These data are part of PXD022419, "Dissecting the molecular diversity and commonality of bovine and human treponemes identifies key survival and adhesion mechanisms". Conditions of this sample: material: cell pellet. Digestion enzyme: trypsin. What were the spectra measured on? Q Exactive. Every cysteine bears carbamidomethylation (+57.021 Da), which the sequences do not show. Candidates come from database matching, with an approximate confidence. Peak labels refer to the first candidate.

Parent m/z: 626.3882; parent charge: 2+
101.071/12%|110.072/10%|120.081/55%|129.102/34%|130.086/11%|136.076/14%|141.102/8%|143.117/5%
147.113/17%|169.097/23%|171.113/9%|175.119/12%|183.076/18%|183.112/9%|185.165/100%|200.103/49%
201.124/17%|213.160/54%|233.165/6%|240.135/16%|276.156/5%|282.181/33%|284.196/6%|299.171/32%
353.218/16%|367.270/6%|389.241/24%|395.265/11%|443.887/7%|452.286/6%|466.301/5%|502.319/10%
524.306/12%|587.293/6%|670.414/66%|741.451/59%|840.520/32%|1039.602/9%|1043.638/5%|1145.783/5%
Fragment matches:
y(1) +K	147.113
y(2) +E	276.156
y(3) +L	389.241
y(4) +L	502.319
y(6) +PA	670.414
y(7) +A	741.451
y(8) +V	840.520
b(2) +LV	213.160
b(3) +A	284.196
y(1)-H2O	129.102
y(1)-NH3	130.086
a(2)	185.165
internal AP-CO	141.102
internal VA-CO	143.117
internal AP	169.097
internal VA	171.113
internal AQ	200.103
internal APA	240.135
internal PAL	282.181
internal VAQ	299.171
internal APAL	353.218
internal PALL	395.265
internal PALLE	524.306
immonium Q	101.071
Assignment: LVAQVAPALLEK (99%)
Modified residues: none | Matched intensity: 77% | Backbone bonds with an ion: 9 of 11 | Neutral mass: 1250.762 Da